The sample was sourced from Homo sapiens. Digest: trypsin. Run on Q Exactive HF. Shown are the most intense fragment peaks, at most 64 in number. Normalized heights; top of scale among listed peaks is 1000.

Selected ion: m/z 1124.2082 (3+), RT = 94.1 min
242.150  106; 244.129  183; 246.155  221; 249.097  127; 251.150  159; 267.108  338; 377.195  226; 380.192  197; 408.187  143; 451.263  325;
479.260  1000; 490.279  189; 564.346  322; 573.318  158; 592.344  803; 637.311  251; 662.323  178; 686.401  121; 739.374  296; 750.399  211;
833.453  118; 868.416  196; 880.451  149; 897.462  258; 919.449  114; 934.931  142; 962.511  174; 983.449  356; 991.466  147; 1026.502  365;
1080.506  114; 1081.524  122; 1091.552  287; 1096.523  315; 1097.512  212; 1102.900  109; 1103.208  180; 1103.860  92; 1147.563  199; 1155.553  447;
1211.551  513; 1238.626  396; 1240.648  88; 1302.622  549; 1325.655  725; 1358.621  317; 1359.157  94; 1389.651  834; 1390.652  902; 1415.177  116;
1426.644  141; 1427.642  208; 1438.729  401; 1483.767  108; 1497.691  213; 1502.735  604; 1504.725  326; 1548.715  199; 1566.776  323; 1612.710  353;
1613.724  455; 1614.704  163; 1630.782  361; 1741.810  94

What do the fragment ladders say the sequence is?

With a charge of 3+, the precursor at m/z 1124.2082 amounts to 3369.603 Da as a neutral molecule.

y ions read from the C-terminal end; the starting point is water plus a proton (19.018):
y2 246.155: +227.137 = a gap, perhaps A + R, or L/I + N, or Q + V
y3 377.195: +131.040 = M
y4 490.279: +113.084 = L/I
y5 637.311: +147.032 = M(+15.99)
y6 750.399: +113.088 = L/I
y7 897.462: +147.063 = F
y8 1026.502: +129.040 = E
y9 1155.553: +129.051 = E
y10 1302.622: +147.069 = F
y11 1389.651: +87.029 = S
y12 1502.735: +113.084 = L/I
y13 1630.782: +128.047 = Q
The whole peptide (MH+) lies 1739.83 above the last y ion, matching a gap, left open

The b-ion series, read from the N-terminus, with a start of 1.007 (one proton):
b? 479.260: +478.253 = a gap, left open
b? 592.344: +113.084 = L/I
b? 739.374: +147.030 = M(+15.99)
b? 868.416: +129.042 = E
b? 983.449: +115.033 = D
b? 1096.523: +113.074 = L/I
b? 1211.551: +115.028 = D
b? 1426.644: +215.093 = a gap, perhaps N + T, or Q + S
b? 1497.691: +71.047 = A
b? 1612.710: +115.019 = D

b 1612.710 plus y 1630.782 differs from the neutral mass plus two protons by 128.13 = K

Sequence with mass gaps: <478.253>LM[+15.9949]EDLD<215.093>ADKQLSFEEFLM[+15.9949]LM<227.137>. Mass does not tell L from I, so L stands for either.

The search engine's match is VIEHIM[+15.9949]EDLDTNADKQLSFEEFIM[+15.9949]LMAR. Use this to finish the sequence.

The gap of 478.253 is VIEH, calculated 478.254.
The gap of 215.093 is TN, calculated 215.091.
The gap of 227.137 is AR, calculated 227.138.
The peptide's calculated mass is 3369.593 Da.

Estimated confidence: 0.98
Interpreted peaks:
QL internal: 242.150
DK internal: 244.129
y2: 246.155
EH-18 internal: 249.097
HI internal: 251.150
EH internal: 267.108
y3: 377.195
IEH internal: 380.192
a4: 451.263
b4: 479.260
y4: 490.279
a5: 564.346
y5-64: 573.318
b5: 592.344
y5: 637.311
y6-64: 686.401
b6: 739.374
y6: 750.399
b7: 868.416
y7-17: 880.451
y7: 897.462
b8-64: 919.449
b16^2: 934.931
y8-64: 962.511
b8: 983.449
b17^2: 991.466
y8: 1026.502
y18^2: 1080.506
y9-64: 1091.552
b9: 1096.523
b10-64: 1147.563
y9: 1155.553
b10: 1211.551
y10: 1302.622
y11-64: 1325.655
b23-18^2: 1358.621
b23-17^2: 1359.157
y11: 1389.651
y11+i: 1390.652
b12: 1426.644
b12+i: 1427.642
y12-64: 1438.729
b13: 1497.691
y12: 1502.735
b14-64: 1548.715
b14: 1612.710
b14+i: 1613.724
y13: 1630.782